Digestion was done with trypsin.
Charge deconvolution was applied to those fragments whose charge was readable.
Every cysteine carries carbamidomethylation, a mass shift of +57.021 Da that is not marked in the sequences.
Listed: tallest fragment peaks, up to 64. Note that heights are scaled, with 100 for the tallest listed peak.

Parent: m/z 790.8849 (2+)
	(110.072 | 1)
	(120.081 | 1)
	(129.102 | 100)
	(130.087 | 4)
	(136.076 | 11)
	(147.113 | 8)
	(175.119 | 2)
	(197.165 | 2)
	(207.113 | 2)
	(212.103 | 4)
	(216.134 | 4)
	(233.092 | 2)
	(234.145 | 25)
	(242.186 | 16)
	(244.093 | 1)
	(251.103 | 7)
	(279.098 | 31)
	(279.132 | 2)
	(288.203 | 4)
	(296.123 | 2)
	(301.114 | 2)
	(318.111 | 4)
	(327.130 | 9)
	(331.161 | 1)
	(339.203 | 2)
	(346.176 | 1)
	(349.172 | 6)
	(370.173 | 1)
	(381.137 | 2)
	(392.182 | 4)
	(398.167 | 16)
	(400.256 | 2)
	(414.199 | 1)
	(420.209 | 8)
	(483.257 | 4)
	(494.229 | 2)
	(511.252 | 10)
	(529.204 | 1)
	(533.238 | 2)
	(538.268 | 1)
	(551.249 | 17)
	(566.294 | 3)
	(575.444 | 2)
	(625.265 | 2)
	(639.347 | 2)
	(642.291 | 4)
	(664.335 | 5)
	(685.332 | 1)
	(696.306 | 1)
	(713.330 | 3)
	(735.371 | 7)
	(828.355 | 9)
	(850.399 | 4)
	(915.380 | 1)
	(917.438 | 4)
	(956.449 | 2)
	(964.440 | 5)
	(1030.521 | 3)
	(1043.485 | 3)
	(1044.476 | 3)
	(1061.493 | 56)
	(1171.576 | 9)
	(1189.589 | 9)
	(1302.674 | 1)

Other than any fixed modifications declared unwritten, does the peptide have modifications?
No.

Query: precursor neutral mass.
In daltons, 1579.755, from (m/z − 1.00728) × 2.

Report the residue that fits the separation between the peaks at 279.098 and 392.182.
The two peaks differ by 113.084; this matches leucine or isoleucine (L/I), residue mass 113.084.

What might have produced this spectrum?
YDLKPNDAIMADSK, probability 99%

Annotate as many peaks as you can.
- 129.10: y_1-18
- 130.09: y_1-17
- 136.08: immonium Y
- 147.11: y_1
- 212.10: internal PN
- 216.13: y_2-18
- 234.15: y_2
- 242.19: internal LK
- 251.10: a_2
- 279.10: b_2
- 301.11: internal NDA
- 318.11: internal MAD
- 327.13: internal PND
- 331.16: y_3-18
- 349.17: y_3
- 392.18: b_3
- 398.17: internal PNDA
- 414.20: internal NDAI
- 420.21: y_4
- 511.25: internal PNDAI
- 533.24: y_5-18
- 551.25: y_5
- 642.29: internal PNDAIM
- 664.34: y_6
- 735.37: y_7
- 850.40: y_8
- 917.44: b_8
- 964.44: y_9
- 1030.52: b_9
- 1043.49: y_10-18
- 1044.48: y_10-17
- 1061.49: y_10
- 1171.58: y_11-18
- 1189.59: y_11
- 1302.67: y_12